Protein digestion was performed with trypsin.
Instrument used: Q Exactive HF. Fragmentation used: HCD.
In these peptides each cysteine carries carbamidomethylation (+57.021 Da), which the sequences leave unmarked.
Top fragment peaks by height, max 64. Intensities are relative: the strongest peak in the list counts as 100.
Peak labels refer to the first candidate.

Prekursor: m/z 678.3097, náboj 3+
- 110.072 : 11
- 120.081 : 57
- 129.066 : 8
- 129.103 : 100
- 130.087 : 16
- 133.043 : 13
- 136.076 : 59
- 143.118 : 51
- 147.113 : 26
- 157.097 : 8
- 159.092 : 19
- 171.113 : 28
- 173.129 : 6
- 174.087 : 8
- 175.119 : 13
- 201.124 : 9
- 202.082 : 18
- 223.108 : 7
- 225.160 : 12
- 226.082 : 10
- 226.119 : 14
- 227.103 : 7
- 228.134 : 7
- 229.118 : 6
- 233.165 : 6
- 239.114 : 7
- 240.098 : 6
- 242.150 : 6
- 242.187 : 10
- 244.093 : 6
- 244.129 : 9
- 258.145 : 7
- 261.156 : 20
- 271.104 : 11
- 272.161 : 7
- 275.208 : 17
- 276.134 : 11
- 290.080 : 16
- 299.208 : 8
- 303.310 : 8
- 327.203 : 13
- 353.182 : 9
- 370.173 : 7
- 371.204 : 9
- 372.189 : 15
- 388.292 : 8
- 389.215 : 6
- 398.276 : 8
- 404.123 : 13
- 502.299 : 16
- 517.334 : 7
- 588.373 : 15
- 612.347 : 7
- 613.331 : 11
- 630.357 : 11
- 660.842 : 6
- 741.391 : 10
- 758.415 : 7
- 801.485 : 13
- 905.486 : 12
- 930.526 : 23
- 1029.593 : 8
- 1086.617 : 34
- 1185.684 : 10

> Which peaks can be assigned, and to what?
147.11 -> y1 | 261.16 -> y2 | 389.22 -> y3 | 502.30 -> y4 | 630.36 -> y5 | 758.42 -> y6 | 905.49 -> y7 | 202.08 -> b2 | 129.10 -> y1-H2O | 130.09 -> y1-NH3 | 244.13 -> y2-NH3 | 371.20 -> y3-H2O | 372.19 -> y3-NH3 | 613.33 -> y5-NH3 | 741.39 -> y6-NH3 | 271.10 -> b3-H2O | 370.17 -> b4-H2O | 174.09 -> a2 | 404.12 -> internal CEN | 120.08 -> F immonium | 133.04 -> C(cam) immonium | 136.08 -> Y immonium

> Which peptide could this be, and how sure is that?
NSSVCENSSYFQQLQNK, probability 0.99

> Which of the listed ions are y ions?
y1, y2, y3, y4, y5, y6 and y7.

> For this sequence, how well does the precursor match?
The expected m/z is 678.3058, making the error +5.7 ppm.